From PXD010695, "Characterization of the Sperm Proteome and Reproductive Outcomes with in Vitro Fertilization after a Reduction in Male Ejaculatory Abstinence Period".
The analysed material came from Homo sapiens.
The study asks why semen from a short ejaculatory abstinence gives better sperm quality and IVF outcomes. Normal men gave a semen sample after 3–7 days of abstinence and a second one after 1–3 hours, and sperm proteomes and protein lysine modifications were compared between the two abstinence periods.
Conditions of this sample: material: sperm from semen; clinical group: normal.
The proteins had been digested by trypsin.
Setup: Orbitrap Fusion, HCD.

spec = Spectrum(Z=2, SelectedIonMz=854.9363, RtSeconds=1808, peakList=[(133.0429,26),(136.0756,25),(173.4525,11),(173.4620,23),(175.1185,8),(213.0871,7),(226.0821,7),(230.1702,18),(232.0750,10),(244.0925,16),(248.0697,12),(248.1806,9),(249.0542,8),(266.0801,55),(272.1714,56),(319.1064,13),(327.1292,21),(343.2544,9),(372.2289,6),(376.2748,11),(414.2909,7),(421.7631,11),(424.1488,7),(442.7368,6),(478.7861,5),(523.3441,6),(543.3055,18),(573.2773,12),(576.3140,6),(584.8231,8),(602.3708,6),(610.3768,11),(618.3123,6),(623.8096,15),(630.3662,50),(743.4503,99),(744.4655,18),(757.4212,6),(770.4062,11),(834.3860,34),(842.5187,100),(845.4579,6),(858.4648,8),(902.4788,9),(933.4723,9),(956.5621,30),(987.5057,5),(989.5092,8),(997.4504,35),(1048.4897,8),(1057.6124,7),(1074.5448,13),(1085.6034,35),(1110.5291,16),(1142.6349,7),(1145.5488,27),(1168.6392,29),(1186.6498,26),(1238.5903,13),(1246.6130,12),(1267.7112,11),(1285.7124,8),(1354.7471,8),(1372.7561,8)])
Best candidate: (+229.16)-IASELVNETVSAC(+57.02)S - 0.99
Modified residues: a TMT 6/10/11-plex tag on the N-terminus and carbamidomethylation on C13; Chemical formula: C68[13C]4H122N17[15N]O27S; Calculated monoisotopic mass: 1707.8552 Da; Error: +1.7 ppm; Matched intensity: 53%; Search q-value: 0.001
Fragment assignments:
y2	266.0801
y4	424.1488
b1	343.2544
b2	414.2909
b4	630.3662
b5	743.4503
b6	842.5187
b7	956.5621
b8	1085.6034
b9	1186.6498
b10	1285.7124
b11	1372.7561
y2-H2O	248.0697
y3-H2O	319.1064
b9-H2O	1168.6392
b10-H2O	1267.7112
b11-H2O	1354.7471
a4	602.3708
a8	1057.6124
internal-NE-H2O	226.0821
internal-AC(+57.02)	232.0750
internal-NE	244.0925
immonium C(cam)	133.0429
cleaved tag	230.1702